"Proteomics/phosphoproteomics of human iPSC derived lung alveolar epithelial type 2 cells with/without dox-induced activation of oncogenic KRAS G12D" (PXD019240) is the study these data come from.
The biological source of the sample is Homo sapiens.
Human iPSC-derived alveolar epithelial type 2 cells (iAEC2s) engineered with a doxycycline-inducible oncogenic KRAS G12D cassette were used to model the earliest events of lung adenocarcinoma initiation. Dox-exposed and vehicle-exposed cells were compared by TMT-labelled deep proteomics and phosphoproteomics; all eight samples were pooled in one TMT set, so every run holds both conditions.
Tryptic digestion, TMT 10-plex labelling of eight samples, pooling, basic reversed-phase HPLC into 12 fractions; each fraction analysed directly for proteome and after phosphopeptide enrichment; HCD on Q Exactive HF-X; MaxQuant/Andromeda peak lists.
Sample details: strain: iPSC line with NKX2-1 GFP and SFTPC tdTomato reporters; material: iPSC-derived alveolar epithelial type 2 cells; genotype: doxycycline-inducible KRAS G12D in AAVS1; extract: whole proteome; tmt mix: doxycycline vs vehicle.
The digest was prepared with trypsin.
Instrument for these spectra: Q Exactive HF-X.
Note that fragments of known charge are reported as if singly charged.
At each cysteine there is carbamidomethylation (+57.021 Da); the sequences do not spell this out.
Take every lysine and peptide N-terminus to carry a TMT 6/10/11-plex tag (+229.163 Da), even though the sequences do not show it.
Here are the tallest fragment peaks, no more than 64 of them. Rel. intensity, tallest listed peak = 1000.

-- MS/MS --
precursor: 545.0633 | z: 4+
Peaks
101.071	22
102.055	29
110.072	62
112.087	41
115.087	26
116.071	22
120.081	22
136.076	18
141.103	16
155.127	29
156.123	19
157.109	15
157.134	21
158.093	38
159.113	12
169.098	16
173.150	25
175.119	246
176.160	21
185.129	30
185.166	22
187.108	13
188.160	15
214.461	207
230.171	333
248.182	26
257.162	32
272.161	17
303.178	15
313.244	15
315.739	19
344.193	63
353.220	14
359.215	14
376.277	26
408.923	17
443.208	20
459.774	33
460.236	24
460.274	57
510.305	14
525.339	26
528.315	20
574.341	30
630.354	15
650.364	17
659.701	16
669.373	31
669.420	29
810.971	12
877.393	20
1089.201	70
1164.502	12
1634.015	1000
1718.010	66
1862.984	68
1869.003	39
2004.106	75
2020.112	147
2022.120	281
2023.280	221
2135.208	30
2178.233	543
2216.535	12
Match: EQATGAKDTKPMGR
Confidence: fairly confident
Also possible: n/a
Mods: only the fixed ones
Calculated mass: 2176.2243 Da
Explained intensity: 20%
Bonds covered: 4 of 13
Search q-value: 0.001
Protein match: Induced myeloid leukemia cell differentiation protein Mcl-1 (MCL1, Q07820)
Protein positions: 188-201
Species: Homo sapiens
Neutral mass: 2176.224 Da
Labelled peaks: 101.071 Imm-Q, 102.055 Imm-E, 112.087 Imm-R-NH3, 157.109 y(1)-H2O, 158.093 y(1)-NH3, 175.119 y(1), 230.171 tag ion, 359.215 b(1), 443.208 y(4)-NH3, 459.774 y(6) 2+, 460.236 y(4), 630.354 b(8) 2+, 1718.010 b(10)